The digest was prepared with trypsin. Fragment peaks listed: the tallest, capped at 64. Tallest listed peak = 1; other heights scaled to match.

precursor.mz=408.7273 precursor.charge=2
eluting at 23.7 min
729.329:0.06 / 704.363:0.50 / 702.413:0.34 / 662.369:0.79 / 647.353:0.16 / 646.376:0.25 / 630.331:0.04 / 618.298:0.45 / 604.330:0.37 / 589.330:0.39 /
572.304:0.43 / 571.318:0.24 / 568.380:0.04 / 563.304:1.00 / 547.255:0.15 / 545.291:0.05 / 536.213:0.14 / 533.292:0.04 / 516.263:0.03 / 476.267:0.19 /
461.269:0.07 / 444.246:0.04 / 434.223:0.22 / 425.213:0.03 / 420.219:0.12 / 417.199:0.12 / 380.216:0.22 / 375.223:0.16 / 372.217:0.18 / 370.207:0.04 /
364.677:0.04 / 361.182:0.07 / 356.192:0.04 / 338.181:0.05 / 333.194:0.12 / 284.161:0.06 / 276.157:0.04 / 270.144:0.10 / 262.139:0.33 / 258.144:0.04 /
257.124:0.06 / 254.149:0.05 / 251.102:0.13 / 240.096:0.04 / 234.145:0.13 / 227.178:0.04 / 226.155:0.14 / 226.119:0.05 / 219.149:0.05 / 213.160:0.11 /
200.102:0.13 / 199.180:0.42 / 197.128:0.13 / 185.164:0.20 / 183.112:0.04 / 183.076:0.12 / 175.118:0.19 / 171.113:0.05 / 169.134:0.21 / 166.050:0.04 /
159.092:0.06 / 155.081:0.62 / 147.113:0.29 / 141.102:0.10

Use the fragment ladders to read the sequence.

The precursor has m/z 408.7273 and charge 2+, which gives a neutral mass of 815.440 Da.

The y series is read from the C-terminus and starts from water plus a proton (19.018):
y1 147.113: +128.095 = K
y2 262.139: +115.026 = D
y3 375.223: +113.084 = L/I
y4 476.267: +101.044 = T
y5 563.304: +87.037 = S
y6 662.369: +99.065 = V
End of the y ladder to MH+: 154.08 = a mass that would fit G + P

b series, N-terminal residue first, counted from a proton (1.007):
b2 155.081: +154.074 = a mass that would fit G + P
b3 254.149: +99.068 = V

These steps get as far as [154.074 Da]VSTLDK, leaving the gaps open. Each L may be isoleucine.

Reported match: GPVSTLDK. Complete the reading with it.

154.074 Da is GP, whose residues add up to 154.074.
Peptide mass: 815.439 Da (calculated).

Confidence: high
Peak identities: 147.11 y1; 155.08 b2; 226.16 a3; 254.15 b3; 262.14 y2; 284.16 internal PVS; 375.22 y3; 380.22 y7 2+; 417.20 internal STLD; 476.27 y4; 545.29 y5-H2O; 563.30 y5; 662.37 y6